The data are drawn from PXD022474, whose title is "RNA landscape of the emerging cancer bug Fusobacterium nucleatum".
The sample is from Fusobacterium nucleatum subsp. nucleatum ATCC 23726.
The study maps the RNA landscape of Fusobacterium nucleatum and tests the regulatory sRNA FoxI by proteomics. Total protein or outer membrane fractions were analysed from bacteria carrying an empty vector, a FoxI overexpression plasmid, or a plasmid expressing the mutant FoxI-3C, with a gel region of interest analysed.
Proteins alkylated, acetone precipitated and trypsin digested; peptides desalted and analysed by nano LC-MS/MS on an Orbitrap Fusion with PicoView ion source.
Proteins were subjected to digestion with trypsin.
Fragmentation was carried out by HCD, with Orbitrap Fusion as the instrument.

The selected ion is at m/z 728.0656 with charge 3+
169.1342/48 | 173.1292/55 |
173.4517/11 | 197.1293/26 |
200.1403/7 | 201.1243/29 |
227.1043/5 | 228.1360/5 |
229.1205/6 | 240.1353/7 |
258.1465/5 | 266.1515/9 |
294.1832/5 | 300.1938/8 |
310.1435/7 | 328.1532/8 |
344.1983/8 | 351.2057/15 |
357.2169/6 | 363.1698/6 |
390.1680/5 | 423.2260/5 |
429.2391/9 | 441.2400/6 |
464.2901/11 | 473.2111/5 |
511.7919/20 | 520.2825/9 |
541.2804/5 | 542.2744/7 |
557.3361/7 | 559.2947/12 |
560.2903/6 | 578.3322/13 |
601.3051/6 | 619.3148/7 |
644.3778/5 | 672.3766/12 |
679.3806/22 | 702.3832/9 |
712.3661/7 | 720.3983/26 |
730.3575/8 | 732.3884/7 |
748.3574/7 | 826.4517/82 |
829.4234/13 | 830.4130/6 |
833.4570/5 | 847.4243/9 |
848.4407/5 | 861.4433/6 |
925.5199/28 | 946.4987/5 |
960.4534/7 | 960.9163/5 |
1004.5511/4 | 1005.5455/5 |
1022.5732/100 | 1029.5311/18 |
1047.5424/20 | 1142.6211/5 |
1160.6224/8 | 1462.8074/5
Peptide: SIVEKYPETIPVFTNIGFK
Confidence: 99%
Monoisotopic mass: 2181.1722 Da
Error: +1.3 ppm
Explained intensity: 82%
Precursor neutral mass: 2181.175 Da
Peak identities:
int(PV-28)	169.1342
a(2)	173.1292
int(PV)	197.1293
int(NI-28)	200.1403
b(2)	201.1243
int(PE)	227.1043
int(NI)	228.1360
int(VE)	229.1205
int(EK-18)	240.1353
int(EK)	258.1465
y(2)	294.1832
b(3)	300.1938
int(PET-18)	310.1435
int(PET)	328.1532
int(PVF)	344.1983
y(3)	351.2057
int(VEK)	357.2169
int(FTN)	363.1698
int(YPE)	390.1680
b(4)	429.2391
int(PETI)	441.2400
y(4)	464.2901
y(9)^2	511.7919
int(VEKY)	520.2825
b(5)	557.3361
int(PVFTN)	559.2947
y(5)	578.3322
int(PVFTNI)	672.3766
y(6)	679.3806
b(6)-18	702.3832
b(6)	720.3983
y(7)	826.4517
y(8)	925.5199
b(8)	946.4987
y(9)-18	1004.5511
y(9)-17	1005.5455
y(9)	1022.5732
b(9)-18	1029.5311
b(9)	1047.5424
b(10)-18	1142.6211
b(10)	1160.6224
y(13)	1462.8074